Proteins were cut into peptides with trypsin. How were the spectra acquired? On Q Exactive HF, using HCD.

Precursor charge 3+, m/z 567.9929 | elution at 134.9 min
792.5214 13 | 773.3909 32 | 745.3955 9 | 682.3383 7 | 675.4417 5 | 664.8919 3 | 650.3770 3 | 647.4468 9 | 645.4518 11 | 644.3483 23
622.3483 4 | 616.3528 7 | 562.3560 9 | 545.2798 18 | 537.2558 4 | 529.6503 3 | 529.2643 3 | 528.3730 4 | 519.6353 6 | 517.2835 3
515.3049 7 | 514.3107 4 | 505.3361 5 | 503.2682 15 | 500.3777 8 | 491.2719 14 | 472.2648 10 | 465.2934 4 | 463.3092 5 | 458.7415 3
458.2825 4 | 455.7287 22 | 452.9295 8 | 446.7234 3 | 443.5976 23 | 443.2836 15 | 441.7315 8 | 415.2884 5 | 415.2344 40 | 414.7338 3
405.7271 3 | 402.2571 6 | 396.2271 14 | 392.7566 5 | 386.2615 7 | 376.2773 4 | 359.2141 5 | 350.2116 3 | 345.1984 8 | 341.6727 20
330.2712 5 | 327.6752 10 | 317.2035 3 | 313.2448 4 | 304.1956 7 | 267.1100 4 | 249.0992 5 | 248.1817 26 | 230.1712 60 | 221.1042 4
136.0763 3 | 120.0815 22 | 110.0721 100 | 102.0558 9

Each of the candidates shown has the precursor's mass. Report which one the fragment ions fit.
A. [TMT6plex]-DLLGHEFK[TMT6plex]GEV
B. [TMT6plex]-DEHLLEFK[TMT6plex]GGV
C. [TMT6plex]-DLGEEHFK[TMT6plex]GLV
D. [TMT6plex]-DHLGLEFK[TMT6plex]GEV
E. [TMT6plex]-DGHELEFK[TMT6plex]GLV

It is C, [TMT6plex]-DLGEEHFK[TMT6plex]GLV. b and y ions matched in the spectrum: 2 for A, 1 for B, 10 for C, 1 for D and 5 for E.

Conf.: 99%
Peak annotations:
* 102.0558 = E immonium
* 110.0721 = H immonium
* 120.0815 = F immonium
* 230.1712 = intact tag
* 317.2035 = a1
* 345.1984 = b1
* 446.7234 = b6-H2O++
* 455.7287 = b6++
* 458.2825 = b2
* 465.2934 = y6++
* 515.3049 = b3
* 528.3730 = int K[TMT6plex]GL
* 529.2643 = b7++
* 562.3560 = int FK[TMT6plex]G
* 616.3528 = a4
* 644.3483 = b4
* 645.4518 = y4
* 675.4417 = int FK[TMT6plex]GL
* 745.3955 = a5
* 773.3909 = b5
* 792.5214 = y5